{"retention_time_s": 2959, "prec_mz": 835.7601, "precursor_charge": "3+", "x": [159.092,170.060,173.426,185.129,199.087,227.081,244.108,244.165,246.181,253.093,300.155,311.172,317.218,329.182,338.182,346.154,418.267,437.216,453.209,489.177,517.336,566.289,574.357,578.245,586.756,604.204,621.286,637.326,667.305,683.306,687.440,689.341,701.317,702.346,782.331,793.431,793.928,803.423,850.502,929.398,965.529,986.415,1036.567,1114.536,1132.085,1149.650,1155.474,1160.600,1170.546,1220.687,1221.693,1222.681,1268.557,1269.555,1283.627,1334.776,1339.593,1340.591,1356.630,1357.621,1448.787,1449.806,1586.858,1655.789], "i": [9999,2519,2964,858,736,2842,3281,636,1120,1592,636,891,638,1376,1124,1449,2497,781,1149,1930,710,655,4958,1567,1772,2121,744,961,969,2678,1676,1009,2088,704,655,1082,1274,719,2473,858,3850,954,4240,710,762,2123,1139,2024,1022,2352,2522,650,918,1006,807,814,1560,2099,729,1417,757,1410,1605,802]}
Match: WGFDDVTVHDIALADYIGVTAVK
Est. probability: 99%
PTMs: none
Calculated monoisotopic mass: 2504.2587 Da
Precursor error: -0.1 ppm
Share of listed intensity explained: 53%
Cleavages seen: 15 of 22
Protein: Small ribosomal subunit protein uS7 domain-containing protein (BVRB_3g050700, A0A0J8CS67)
Location: 29-51
Species: Beta vulgaris
Identified fragments: {"Imm-W": 159.09, "int IA": 185.13, "b2": 244.11, "y2": 246.18, "int HD": 253.09, "int DIA": 300.16, "y3": 317.22, "int GVTA": 329.18, "int TVH": 338.18, "y4": 418.27, "int HDIA": 437.22, "int TVHD": 453.21, "y5": 517.34, "y6": 574.36, "b10^2+": 586.76, "y7": 687.44, "y15^2+": 793.43, "y15^2+ M+1": 793.93, "y8": 850.50, "y9": 965.53, "y10": 1036.57, "y11": 1149.65, "y12": 1220.69, "y12 M+1": 1221.69, "b12": 1356.63, "y14": 1448.79}

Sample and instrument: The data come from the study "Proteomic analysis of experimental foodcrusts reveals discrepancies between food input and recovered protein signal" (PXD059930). Salmon, beef fat and beetroot were mixed in 20% steps (21 mixtures), cooked repeatedly in ceramic vessels and the charred foodcrust was sampled after the 1st, 5th and 9th cooking and after 52 days of burial. Proteomics tested how well the recovered proteins reflect the food input. This deposit holds a few food reference runs and a foodcrust run. The enzyme used for digestion was trypsin. Instrument used: Orbitrap Fusion. Fragmentation used: HCD.